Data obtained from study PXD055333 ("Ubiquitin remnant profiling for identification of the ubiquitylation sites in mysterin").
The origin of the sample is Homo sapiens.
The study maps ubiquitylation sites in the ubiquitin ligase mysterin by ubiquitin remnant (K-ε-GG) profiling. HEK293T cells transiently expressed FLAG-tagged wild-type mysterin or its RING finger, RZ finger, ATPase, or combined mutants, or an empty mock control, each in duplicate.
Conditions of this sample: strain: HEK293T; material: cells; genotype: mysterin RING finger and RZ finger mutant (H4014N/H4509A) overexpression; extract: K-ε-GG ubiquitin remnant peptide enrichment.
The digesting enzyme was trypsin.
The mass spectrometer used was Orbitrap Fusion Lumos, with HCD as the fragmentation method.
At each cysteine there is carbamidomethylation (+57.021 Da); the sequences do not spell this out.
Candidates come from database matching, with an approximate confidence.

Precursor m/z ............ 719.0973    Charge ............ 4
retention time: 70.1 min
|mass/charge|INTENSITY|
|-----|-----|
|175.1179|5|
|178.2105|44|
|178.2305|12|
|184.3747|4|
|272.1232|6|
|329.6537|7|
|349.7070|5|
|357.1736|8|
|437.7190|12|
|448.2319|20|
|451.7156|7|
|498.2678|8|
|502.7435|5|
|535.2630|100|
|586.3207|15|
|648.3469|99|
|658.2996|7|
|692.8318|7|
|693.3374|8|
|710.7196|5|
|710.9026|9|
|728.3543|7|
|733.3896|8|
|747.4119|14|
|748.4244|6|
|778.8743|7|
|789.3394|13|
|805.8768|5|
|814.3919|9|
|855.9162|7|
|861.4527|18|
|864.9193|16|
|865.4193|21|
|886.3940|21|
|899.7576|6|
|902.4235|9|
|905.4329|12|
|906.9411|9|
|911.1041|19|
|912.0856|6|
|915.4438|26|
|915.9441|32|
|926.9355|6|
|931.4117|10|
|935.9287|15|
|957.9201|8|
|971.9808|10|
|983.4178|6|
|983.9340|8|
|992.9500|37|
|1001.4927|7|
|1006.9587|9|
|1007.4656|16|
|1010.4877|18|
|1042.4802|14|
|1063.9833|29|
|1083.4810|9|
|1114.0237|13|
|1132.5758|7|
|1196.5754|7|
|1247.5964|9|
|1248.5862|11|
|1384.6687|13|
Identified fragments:
* 175.12 = y1
* 272.12 = internal-GDV
* 448.23 = y3
* 498.27 = internal-APSK[GG]
* 535.26 = y4
* 648.35 = y5
* 658.30 = internal-PSK[GG]AC
* 692.83 = y12++
* 693.34 = y12++ isotope
* 728.35 = y13++
* 747.41 = y6
* 778.87 = y14++
* 789.34 = internal-PSK[GG]ACM
* 805.88 = y15-NH3++
* 814.39 = y15++
* 855.92 = y16-H2O++
* 861.45 = y7
* 864.92 = y16++
* 865.42 = y16++ isotope
* 906.94 = y17-NH3++
* 911.10 = y24+++
* 915.44 = y17++
* 915.94 = y17++ isotope
* 931.41 = b8
* 971.98 = y18++
* 1006.96 = b19++
* 1007.47 = b19++ isotope
* 1063.98 = b20++
* 1132.58 = y10
* 1247.60 = y11
* 1384.67 = y12
Best match: AAPSK[GG]ACMLTTATAHDGDVNVISWSR
Reliability: 99%
Mods: a diglycine remnant of ubiquitin on K5; Elemental formula: C120H193N37O41S2; Bond coverage: 16 of 25; Protein's organism: Homo sapiens; Observed mass: 2872.360 Da; Order taken from the database: P3-M8, G17-V19, W24-S25